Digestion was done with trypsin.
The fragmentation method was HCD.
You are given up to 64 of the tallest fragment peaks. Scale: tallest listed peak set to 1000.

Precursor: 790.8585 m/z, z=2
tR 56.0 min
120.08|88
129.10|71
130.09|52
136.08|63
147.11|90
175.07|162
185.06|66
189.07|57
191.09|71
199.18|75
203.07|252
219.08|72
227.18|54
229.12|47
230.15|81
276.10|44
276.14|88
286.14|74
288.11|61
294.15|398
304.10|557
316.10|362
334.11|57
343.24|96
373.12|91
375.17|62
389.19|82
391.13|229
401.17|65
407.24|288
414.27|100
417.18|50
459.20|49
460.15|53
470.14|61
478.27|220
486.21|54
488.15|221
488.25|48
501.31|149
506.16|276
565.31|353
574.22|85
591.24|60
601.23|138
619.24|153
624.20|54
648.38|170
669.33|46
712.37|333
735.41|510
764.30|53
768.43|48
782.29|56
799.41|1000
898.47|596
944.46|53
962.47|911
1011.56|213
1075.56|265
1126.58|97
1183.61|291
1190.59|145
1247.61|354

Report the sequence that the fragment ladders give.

Given a precursor m/z of 790.8585 and a charge of 2+, the neutral mass equals 1579.702 Da.

y series, read from the C-terminus, beginning at water plus a proton (19.018):
y1 147.11: +128.09 = K
y2 294.15: +147.04 = M(+15.99)
y3 407.24: +113.09 = L/I
y4 478.27: +71.03 = A
y5 565.31: +87.04 = S
y6 712.37: +147.06 = F
y7 799.41: +87.04 = S
y8 962.47: +163.06 = Y
y9 1075.56: +113.09 = L/I
y10 1190.59: +115.03 = D
y11 1247.61: +57.02 = G
Final y -> MH+: 333.10 = possibly M(+15.99) + W (order not shown)

Here is the b series, read from the N-terminus and starting from a proton (1.007):
b2 203.07: +202.06 = possibly A + M, or D + S (order not shown)
b3 334.11: +131.04 = M
b4 391.13: +57.02 = G
b5 506.16: +115.03 = D
b6 619.24: +113.08 = L/I

Combined: [gap 202.06]MGDLYSFSALM[+15.9949]K. These steps give only the mass of each gap. L = Leu or Ile.

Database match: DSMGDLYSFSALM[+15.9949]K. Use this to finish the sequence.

The gap of 202.06 is DS, calculated 202.059.
The whole peptide comes to 1579.690 Da, against 1579.702 measured.

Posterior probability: 99%
Annotation:
  799.41 y_7
  962.47 y_8
  898.47 y_8-CH4SO
  304.10 int. MGD
  735.41 y_7-CH4SO
  294.15 y_2
  316.10 b_3-H2O
  1247.61 y_11
  565.31 y_5
  712.37 y_6
  1183.61 y_11-CH4SO
  407.24 y_3
  506.16 b_5
  1075.56 y_9
  203.07 b_2
  391.13 b_4
  488.15 b_5-H2O
  478.27 y_4
  1011.56 y_9-CH4SO
  648.38 y_6-CH4SO
  175.07 a_2
  619.24 b_6
  501.31 y_5-CH4SO
  1190.59 y_10
  601.23 b_6-H2O
  414.27 y_4-CH4SO
  343.24 y_3-CH4SO
  373.12 b_4-H2O
  147.11 y_1
  120.08 imm. F
  276.14 y_2-H2O
  230.15 y_2-CH4SO
  286.14 int. GDL
  219.08 int. SM
  129.10 y_1-H2O
  191.09 int. SM-CO
  185.06 b_2-H2O
  136.08 imm. Y
  189.07 int. MG
  334.11 b_3
  944.46 y_8-H2O
  764.30 b_7-H2O
  130.09 y_1-NH3
  417.18 int. MGDL
  229.12 int. DL
  276.10 int. SMG